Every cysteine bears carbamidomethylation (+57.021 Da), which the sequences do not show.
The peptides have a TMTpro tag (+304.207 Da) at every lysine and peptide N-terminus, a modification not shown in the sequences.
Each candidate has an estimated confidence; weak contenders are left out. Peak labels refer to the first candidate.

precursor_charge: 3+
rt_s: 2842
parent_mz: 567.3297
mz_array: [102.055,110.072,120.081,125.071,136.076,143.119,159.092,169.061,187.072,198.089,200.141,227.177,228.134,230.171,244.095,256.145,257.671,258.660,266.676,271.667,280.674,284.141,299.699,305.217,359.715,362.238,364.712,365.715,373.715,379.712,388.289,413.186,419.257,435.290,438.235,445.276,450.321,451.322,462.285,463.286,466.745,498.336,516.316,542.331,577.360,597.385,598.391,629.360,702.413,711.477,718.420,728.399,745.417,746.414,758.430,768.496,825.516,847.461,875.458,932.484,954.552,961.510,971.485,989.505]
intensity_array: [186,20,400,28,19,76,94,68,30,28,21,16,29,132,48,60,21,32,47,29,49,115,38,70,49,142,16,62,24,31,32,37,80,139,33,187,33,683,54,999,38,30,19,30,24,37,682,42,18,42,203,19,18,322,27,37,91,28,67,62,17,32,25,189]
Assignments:
451.322: y1 +K
598.391: y2 +F
299.699: y2^2
711.477: y3 +L
768.496: y4 +G
825.516: y5 +G
954.552: y6 +E
362.238: b1 +G
463.286: b2 +T
746.414: b4 +PW
875.458: b5 +E
932.484: b6 +G
989.505: b7 +G
445.276: b2-H2O
542.331: b3-H2O
728.399: b4-H2O
971.485: b7-H2O
435.290: a2
718.420: a4
961.510: a7
169.061: internal EG-H2O
187.072: internal EG
228.134: internal GGL
244.095: internal EGG
256.145: internal PW-CO
284.141: internal PW
413.186: internal PWE
102.055: immonium E
120.081: immonium F
159.092: immonium W
305.217: tag ion
Suggested sequence: GTPWEGGLFK (very strong, 99%)
Theoretical neutral mass: 1698.9590 Da
Precursor error: +4.8 ppm
Explained intensity: 81%
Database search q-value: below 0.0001
From protein: SUMO-conjugating enzyme UBC9 (Ube2i, P63280)
Residues: 50-59
Order not shown by the fragments: P3-W4

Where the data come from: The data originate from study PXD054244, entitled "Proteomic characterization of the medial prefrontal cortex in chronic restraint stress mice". The sample was sourced from Mus musculus. enzyme=trypsin. Measurements were performed with Orbitrap Fusion Lumos as the instrument.